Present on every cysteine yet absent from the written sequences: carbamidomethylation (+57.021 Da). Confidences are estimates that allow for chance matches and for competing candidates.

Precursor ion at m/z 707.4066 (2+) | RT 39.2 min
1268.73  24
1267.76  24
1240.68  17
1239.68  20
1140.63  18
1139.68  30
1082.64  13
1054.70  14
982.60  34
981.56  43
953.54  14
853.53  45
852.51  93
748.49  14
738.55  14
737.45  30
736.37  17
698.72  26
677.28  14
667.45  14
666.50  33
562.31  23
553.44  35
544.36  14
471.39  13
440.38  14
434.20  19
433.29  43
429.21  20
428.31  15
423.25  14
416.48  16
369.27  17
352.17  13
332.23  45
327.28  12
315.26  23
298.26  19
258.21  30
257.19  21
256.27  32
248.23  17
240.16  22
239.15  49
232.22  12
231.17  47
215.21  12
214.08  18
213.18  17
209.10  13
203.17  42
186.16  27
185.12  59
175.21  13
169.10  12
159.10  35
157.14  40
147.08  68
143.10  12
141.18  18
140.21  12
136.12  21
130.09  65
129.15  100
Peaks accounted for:
147.08  y1
332.23  y3
433.29  y4
562.31  y5
677.28  y6
748.49  y7
256.27  b2
369.27  b3
440.38  b4
553.44  b5
666.50  b6
737.45  b7
852.51  b8
981.56  b9
1082.64  b10
1139.68  b11
1267.76  b12
129.15  y1-18
258.21  y2-17
315.26  y3-17
544.36  y5-18
239.15  b2-17
352.17  b3-17
423.25  b4-17
1054.70  a10
698.72  precursor-18^2
667.45  b6 iso1
738.55  b7 iso1
853.53  b8 iso1
982.60  b9 iso1
1268.73  b12 iso1
Best hit: VRLAILADETGQK
Certainty: firm
Formula: C61H108N18O20
Error: -0.1 ppm
From protein: GldK (pkn1_2, A0A1G5KD68)
Residues: 101-113
Order not fixed by the main ion series: V1-R2

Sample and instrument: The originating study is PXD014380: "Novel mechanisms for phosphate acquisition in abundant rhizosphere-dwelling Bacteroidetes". Organism: Flavobacterium sp. 316. Experimental condition: strain: DSM2064 (UW101); treatment: phosphate deplete; dose: 50 µM KH2PO4; medium: Minimal A medium with glucose. Digested with trypsin. Analysis was carried out on Orbitrap Fusion ETD. Fragment tolerance: 0.5 m/z.